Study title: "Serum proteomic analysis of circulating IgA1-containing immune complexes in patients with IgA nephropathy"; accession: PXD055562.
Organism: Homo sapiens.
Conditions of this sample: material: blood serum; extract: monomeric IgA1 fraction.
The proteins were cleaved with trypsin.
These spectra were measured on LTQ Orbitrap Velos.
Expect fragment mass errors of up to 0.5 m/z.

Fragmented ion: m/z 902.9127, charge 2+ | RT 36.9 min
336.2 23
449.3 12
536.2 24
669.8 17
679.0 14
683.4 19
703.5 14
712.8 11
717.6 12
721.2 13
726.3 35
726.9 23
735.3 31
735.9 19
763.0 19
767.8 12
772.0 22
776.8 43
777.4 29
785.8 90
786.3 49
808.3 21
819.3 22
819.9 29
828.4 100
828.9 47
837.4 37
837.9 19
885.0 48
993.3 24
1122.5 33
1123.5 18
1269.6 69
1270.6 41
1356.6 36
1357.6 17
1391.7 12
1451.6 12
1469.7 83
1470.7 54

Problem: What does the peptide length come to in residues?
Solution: The peptide has 17 residues.

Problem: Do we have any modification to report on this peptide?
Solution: None to report.

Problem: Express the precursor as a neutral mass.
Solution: Applying (m/z − 1.00728) × 2 yields 1803.811 Da.

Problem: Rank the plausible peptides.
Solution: ADVQAHGEGQEFSITCL (very high, 99%)

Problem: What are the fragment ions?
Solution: y3 at 336.2, y4 at 449.3, y5 at 536.2, b13²⁺ at 679.0, y6 at 683.4, b14²⁺ at 735.3, b15²⁺ at 785.8, b8 at 808.3, b16²⁺ or a9 at 837.4, b10 at 993.3, b11 at 1122.5, b11 isotope at 1123.5, b12 at 1269.6, b12 isotope at 1270.6, b13 at 1356.6, b13 isotope at 1357.6, y13 at 1391.7, b14-H2O at 1451.6, b14 at 1469.7, b14 isotope at 1470.7